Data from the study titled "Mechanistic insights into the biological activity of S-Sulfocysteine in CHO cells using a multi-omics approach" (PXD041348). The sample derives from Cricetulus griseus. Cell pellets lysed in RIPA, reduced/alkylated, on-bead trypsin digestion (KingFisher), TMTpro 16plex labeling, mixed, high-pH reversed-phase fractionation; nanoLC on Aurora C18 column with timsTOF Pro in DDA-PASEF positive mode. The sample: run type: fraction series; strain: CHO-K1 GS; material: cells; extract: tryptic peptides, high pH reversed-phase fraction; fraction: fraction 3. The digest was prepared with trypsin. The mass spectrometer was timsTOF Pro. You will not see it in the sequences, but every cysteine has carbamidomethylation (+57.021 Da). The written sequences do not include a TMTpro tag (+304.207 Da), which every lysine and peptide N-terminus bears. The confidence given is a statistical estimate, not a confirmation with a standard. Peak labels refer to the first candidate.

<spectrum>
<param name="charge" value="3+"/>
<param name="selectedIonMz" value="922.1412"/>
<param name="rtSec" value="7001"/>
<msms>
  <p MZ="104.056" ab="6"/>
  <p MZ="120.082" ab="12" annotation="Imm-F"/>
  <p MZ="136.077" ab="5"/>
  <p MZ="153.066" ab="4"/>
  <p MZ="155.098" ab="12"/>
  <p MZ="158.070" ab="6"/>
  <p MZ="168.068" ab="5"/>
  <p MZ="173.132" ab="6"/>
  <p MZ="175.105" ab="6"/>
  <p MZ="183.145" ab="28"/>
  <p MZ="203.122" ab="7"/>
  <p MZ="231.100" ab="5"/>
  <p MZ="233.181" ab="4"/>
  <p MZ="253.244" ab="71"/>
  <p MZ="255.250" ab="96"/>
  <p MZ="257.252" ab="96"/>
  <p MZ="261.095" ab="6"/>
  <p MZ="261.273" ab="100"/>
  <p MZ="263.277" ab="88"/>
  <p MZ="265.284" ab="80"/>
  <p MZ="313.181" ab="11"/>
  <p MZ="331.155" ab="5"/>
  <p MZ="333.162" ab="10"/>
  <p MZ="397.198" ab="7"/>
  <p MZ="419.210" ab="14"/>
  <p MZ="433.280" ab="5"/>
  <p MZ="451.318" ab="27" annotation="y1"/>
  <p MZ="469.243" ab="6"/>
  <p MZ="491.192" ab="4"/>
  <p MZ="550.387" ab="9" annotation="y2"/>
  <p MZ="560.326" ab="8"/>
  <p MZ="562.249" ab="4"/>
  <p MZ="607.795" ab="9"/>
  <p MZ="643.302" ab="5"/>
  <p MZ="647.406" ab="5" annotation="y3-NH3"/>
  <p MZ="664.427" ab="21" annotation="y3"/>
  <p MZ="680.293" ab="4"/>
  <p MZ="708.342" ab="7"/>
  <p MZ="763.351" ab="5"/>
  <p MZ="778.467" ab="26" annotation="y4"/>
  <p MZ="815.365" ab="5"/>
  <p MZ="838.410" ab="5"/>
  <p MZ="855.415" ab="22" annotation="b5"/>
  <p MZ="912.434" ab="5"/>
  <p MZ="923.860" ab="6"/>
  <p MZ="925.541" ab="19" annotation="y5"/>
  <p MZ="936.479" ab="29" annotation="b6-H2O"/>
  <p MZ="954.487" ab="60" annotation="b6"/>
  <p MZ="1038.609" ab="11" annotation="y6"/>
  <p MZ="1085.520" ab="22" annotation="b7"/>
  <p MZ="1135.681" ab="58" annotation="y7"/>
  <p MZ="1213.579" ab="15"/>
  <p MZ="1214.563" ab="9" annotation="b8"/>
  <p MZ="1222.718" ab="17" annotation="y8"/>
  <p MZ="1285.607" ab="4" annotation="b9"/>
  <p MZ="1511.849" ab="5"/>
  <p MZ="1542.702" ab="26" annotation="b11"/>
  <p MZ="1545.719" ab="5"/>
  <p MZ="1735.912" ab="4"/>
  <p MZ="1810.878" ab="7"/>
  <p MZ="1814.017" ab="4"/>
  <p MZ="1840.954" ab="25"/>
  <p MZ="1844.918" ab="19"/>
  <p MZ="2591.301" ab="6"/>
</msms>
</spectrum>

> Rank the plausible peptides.
QSSM(ox)TVMEAQESPLFNNVK
Confidence: very strong, 99%

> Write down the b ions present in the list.
b5, b6, b7, b8, b9 and b11.